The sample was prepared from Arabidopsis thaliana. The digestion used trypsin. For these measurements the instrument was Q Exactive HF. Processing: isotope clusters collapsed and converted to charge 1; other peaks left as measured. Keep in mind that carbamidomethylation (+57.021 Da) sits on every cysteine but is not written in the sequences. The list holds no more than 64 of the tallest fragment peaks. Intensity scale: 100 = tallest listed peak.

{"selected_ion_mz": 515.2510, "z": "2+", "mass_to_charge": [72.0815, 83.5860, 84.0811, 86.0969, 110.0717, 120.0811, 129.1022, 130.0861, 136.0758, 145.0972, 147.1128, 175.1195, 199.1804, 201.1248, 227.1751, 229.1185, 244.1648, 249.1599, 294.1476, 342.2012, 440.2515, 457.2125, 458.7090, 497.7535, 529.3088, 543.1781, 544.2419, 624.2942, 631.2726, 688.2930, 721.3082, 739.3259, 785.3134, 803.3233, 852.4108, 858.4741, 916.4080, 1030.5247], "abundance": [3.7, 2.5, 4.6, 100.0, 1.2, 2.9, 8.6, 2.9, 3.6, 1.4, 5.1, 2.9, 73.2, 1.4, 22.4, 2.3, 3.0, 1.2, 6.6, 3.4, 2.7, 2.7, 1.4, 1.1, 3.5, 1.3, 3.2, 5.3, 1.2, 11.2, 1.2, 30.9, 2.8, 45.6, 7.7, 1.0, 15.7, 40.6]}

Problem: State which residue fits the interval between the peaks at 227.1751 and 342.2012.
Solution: Gap: 115.0261 | Match: aspartate (D) | Residue mass: 115.0269

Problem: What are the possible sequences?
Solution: ILDGSSYM(ox)K
P(correct): 0.99
Alternatives: none in contention

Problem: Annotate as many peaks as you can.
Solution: 86.0969 immonium L/I | 199.1804 a_2 | 803.3233 y_7 | 739.3259 y_7-CH4SO | 227.1751 b_2 | 916.4080 y_8 | 688.2930 y_6 | 129.1022 y_1-H2O | 852.4108 y_8-CH4SO | 294.1476 y_2 | 624.2942 y_6-CH4SO | 147.1128 y_1 | 84.0811 immonium K-NH3 | 136.0758 immonium Y | 342.2012 b_3 | 544.2419 y_4 | 130.0861 y_1-NH3 | 785.3134 y_7-H2O | 457.2125 y_3 | 229.1185 internal LD | 201.1248 internal LD-CO | 458.7090 y_8(2+) | 631.2726 y_5

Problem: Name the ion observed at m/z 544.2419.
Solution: Assignment for m/z 544.2419: y_4, i.e. the last 4 residues (SYMK), charge 1+.